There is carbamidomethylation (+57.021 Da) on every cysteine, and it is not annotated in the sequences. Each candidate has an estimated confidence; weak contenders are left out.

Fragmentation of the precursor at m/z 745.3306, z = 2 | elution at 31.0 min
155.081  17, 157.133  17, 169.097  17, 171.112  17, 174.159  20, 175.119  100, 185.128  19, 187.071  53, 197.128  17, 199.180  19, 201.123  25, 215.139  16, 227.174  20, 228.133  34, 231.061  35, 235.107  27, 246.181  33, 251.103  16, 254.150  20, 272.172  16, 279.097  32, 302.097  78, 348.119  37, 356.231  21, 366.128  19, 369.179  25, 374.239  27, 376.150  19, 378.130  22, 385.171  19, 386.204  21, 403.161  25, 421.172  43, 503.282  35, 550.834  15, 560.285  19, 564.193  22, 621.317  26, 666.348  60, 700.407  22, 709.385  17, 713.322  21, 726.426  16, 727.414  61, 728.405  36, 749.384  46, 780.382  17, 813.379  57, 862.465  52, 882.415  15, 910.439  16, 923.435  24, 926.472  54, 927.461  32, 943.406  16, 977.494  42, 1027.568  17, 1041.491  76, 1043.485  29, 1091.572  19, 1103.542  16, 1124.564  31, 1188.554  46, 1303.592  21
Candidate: AN[+0.9840]DFDLM[+15.9949]YEQVK
Assignment confidence: fairly high, 95%
PTMs: deamidation on N2 and oxidation on M7 | Formula: C65H96N14O24S | Precursor mass error: +1.6 ppm | Intensity explained: 45% | Backbone bonds with an ion: 9 of 11 | Residues whose order the peaks leave open: A1-N2, V11-K12
Marked peaks: 246.181 [y2]; 374.239 [y3]; 503.282 [y4]; 666.348 [y5]; 813.379 [y6]; 926.472 [y7]; 1041.491 [y8]; 1188.554 [y9]; 1303.592 [y10]; 187.071 [b2]; 302.097 [b3]; 564.193 [b5]; 356.231 [y3-H2O]; 749.384 [y6-CH4SO]; 862.465 [y7-CH4SO]; 977.494 [y8-CH4SO]; 1124.564 [y9-CH4SO]; 376.150 [internal DLM[+15.9949]]; 378.130 [internal N[+0.9840]DF]; 403.161 [internal YEQ-H2O]; 421.172 [internal YEQ]

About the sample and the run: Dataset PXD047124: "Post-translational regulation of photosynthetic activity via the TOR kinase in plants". The biological material was derived from Nicotiana benthamiana. The proteins underwent trypsin digestion. Setup: Q Exactive, HCD.